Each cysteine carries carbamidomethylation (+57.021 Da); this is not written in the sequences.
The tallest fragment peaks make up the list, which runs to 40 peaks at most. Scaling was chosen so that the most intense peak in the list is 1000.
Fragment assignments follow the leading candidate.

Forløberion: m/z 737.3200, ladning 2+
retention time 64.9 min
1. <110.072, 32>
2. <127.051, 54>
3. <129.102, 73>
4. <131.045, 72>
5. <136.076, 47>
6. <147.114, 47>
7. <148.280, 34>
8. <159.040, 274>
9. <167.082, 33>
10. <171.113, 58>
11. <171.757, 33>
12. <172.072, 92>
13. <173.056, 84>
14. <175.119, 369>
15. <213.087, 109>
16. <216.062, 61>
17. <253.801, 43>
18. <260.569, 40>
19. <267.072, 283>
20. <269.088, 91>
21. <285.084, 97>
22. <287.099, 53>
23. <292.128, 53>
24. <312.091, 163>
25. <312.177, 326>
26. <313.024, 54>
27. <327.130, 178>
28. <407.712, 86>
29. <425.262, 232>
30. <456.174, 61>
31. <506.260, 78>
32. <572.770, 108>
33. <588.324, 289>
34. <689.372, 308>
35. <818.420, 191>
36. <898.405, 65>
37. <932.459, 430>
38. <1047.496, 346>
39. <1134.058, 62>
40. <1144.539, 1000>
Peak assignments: 175.119: y1 +R; 312.177: y2 +H; 425.262: y3 +L; 588.324: y4 +Y; 689.372: y5 +T; 818.420: y6 +E; 932.459: y7 +N; 1047.496: y8 +D; 1144.539: y9 +P; 572.770: y9++; 159.040: b1 +[Carbamyl]-D; 216.062: b2 +G; 312.091: b3-H2O; 131.045: a1; 172.072: int GN; 213.087: int PD; 327.130: int NPD; 456.174: int PDNE; 110.072: H immonium; 136.076: Y immonium
Rank 1: [Carbamyl]-DGNPDNETYLHR
Confidence in the match: confident, 99%
Next best: none
Chemical formula: C60H88N20O24
Theoretical neutral mass: 1472.6280 Da
Measured neutral mass: 1472.625 Da

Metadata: Organism of origin: Homo sapiens. Experimental condition: strain: HEK293T; material: cells; method: Q Exactive, data-dependent MS/MS. Proteolytic enzyme: trypsin. The peptide ions were fragmented by HCD.